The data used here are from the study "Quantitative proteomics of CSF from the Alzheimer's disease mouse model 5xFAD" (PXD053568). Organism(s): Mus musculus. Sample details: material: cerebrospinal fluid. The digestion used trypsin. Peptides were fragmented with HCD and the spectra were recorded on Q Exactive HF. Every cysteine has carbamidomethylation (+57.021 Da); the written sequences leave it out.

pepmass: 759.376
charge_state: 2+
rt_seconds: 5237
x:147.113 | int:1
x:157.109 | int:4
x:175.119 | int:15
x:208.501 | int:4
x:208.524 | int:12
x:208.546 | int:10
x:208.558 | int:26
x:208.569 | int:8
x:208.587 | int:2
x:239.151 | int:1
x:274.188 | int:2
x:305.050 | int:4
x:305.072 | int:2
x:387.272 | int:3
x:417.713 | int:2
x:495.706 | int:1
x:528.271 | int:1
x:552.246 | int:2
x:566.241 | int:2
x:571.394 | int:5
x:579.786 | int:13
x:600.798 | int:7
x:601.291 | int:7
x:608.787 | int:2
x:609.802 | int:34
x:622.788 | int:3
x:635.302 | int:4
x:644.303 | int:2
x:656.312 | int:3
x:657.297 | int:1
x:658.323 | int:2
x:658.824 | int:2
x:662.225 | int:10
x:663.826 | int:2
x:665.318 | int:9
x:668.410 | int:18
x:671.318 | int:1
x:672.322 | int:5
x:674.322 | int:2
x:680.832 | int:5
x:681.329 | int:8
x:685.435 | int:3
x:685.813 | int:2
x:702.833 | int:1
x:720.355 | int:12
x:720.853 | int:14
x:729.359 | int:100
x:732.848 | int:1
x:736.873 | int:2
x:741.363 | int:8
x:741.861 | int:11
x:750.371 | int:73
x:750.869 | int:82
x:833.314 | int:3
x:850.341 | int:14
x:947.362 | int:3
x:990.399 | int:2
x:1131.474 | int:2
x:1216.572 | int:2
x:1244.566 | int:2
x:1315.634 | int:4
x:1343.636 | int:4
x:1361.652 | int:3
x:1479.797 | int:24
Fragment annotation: no ion series assigned
Candidate: no reliable match